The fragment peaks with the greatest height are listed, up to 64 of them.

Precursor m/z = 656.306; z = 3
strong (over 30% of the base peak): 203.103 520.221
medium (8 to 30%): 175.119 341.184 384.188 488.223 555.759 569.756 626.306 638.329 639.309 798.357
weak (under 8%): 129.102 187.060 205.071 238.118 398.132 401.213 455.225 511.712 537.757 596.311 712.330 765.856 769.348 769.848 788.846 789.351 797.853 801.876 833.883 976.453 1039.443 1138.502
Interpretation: NGPTRNM(ox)HDVIGNDGAVPS [probable]
PTMs: oxidation on M7
Explained intensity: 53%
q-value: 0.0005
Neutral mass: 1965.896 Da
Peptide ends: one end was not made by the enzyme
Order not shown by the fragments: N1-D9, G12-D14, A16-V17, P18-S19
Marked peaks:
ion	m/z
y(2)	203.103
b(9)-NH3^2+	511.712
b(9)^2+	520.221
b(10)^2+	569.756
b(11)^2+	626.306
y(14)-H2O^2+	712.330
b(14)^2+	769.348
b(14)^2+ iso1	769.848
b(15)-H2O^2+	788.846
b(15)-NH3^2+	789.351
b(15)^2+	797.853
b(9)	1039.443
b(10)	1138.502

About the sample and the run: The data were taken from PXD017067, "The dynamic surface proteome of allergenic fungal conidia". The sample: material: resting conidia. The peptides result from digestion with trypsin. Instrument of acquisition: Q Exactive.